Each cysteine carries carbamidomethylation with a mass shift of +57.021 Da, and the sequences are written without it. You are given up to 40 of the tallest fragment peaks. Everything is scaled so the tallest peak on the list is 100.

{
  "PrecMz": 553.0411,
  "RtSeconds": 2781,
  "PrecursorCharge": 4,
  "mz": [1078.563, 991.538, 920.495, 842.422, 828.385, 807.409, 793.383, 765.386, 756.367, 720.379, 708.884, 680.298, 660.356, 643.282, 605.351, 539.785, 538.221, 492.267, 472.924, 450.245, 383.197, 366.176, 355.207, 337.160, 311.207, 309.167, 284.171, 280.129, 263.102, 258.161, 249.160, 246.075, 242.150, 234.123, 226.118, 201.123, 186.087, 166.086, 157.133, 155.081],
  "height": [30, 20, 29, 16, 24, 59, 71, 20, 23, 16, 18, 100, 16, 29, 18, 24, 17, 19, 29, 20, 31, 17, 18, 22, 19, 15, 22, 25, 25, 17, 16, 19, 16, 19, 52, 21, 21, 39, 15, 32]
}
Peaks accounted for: y2 +HK (284.171) | y3 +A (355.207) | y4 +H (492.267) | y5 +L (605.351) | y6 +D (720.379) | y7 +S (807.409) | y8 +L (920.495) | y9 +A (991.538) | y10 +S (1078.563) | y10 2+ (539.785) | y13 2+ +GAL (660.356) | y14 2+ +P (708.884) | y14 3+ (472.924) | b4 (337.160) | b5 +L (450.245) | b7 +DD (680.298) | b8 +L (793.383) | a4 (309.167) | a8 (765.386) | int PG (155.081) | int LS (201.123) | int PGA (226.118) | int GAL (242.150) | int HLD (366.176)
Peptide: AAGHLDDLPGALSALSDLHAHK 0.99
PTMs: none
Monoisotopic mass: 2208.1287 Da
Precursor mass error: +3.0 ppm
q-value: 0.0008
Measured neutral mass: 2208.135 Da
Termini: one end was not made by the enzyme
Order not fixed by the main ion series: A1-H4, G10-L12, H21-K22

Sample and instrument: Cleavage enzyme: trypsin. Precursor fragmentation: HCD.